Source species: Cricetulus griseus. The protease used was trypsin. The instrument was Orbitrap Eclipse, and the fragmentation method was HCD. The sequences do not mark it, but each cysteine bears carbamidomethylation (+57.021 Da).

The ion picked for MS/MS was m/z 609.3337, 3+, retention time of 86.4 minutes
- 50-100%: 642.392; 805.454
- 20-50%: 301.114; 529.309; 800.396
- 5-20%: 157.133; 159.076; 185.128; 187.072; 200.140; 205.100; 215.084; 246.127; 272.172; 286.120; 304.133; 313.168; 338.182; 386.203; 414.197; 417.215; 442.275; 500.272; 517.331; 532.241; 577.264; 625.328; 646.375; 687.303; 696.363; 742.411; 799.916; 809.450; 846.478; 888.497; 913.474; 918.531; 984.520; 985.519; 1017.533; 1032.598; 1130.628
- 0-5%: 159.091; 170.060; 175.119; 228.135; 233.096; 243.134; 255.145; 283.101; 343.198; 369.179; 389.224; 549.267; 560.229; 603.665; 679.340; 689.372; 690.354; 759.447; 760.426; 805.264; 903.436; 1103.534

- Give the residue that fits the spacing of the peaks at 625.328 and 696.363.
  The gap amounts to 71.035; the matching residue is alanine (A) at residue mass 71.037.

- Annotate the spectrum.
  y4: 517.331
y5: 646.375
y6: 759.447
y7: 888.497
y8: 1017.533
y9: 1130.628
y13++: 742.411
y14++: 799.916
b3: 343.198
b6: 625.328
b6++: 313.168
b7: 696.363
b8: 809.450
y8-H2O++: 500.272
b7-NH3: 679.340
precursor-NH3+++: 603.665

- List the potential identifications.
  KVDPNAALEELEKIEK, probability 99%
Probable co-eluting peptide: DANLYISGLPR/2 at m/z 609.83, with y1 175.119, b2 187.072, y2 272.172, b3 301.114, b4 414.197, y4 442.275, y5 529.309, b5 577.264, y6 642.392, y7 805.454